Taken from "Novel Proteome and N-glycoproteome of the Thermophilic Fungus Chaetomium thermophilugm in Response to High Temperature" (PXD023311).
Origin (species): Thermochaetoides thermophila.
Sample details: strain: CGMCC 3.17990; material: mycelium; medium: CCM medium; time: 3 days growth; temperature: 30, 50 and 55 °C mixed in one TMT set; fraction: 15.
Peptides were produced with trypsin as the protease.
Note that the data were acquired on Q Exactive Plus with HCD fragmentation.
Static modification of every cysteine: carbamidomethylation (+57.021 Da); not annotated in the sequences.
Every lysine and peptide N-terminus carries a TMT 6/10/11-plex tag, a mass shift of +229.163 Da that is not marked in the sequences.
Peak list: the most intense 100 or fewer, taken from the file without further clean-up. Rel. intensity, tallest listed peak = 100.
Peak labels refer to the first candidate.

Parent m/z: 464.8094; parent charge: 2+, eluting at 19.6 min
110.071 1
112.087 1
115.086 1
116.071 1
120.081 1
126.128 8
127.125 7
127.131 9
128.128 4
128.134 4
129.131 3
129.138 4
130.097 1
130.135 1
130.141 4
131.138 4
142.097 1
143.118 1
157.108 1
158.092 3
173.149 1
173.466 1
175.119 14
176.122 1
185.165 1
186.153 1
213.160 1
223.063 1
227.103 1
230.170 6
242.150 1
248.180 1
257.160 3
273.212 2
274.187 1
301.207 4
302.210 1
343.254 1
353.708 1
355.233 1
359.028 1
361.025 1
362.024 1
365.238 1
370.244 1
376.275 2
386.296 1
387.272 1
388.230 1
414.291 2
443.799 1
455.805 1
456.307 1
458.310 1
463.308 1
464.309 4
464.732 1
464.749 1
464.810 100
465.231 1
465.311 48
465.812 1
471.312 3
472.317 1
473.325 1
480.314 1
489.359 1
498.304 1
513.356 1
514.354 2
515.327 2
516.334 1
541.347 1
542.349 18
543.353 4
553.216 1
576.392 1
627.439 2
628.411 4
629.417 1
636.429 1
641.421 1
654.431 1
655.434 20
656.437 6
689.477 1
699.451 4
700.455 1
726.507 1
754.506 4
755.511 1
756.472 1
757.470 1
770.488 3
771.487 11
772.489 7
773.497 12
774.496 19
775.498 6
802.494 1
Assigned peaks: 464.810 is prec++; 465.311 is prec++ M+1; 655.434 is b5; 542.349 is b4; 175.119 is y1; 127.131 is reporter ion; 126.128 is reporter ion; 127.125 is reporter ion; 656.437 is b5 M+1; 230.170 is cleaved tag; 129.138 is reporter ion; 130.141 is reporter ion; 754.506 is b6; 628.411 is y6; 131.138 is reporter ion; 128.128 is reporter ion; 543.353 is b4 M+1; 128.134 is reporter ion; 301.207 is b1; 129.131 is reporter ion; 471.312 is b3; 257.160 is y2-NH3; 158.092 is y1-NH3; 627.439 is a5; 515.327 is y5; 514.354 is a4; 414.291 is b2; 273.212 is a1; 465.812 is prec++ M+2; 755.511 is b6 M+1; 629.417 is y6 M+1; 726.507 is a6; 242.150 is int. LGA; 455.805 is prec-H2O++; 370.244 is y3-NH3; 112.087 is immonium R-NH3; 472.317 is b3 M+1; 274.187 is y2; 176.122 is y1 M+1; 456.307 is prec-H2O++ M+1; 386.296 is a2; 516.334 is y5 M+1; 498.304 is y5-NH3; 213.160 is int. LV; 355.233 is int. LGAL; 185.165 is int. LV-CO; 387.272 is y3; 458.310 is y4; 302.210 is b1 M+1; 157.108 is y1-H2O; 130.135 is reporter ion
Likeliest peptide: ALGALVR, probability 99%
Modified residues: only the fixed ones | Formula: C39[13C]4H78N11[15N]O10 | Explained intensity: 77% | Protein match: Probable aspartate--tRNA ligase, cytoplasmic (CTHT_0014660, G0S1S7) | Residues: 469-475 | Taxon: Chaetomium thermophilum | Precursor neutral mass: 927.604 Da | Residues whose order the peaks leave open: none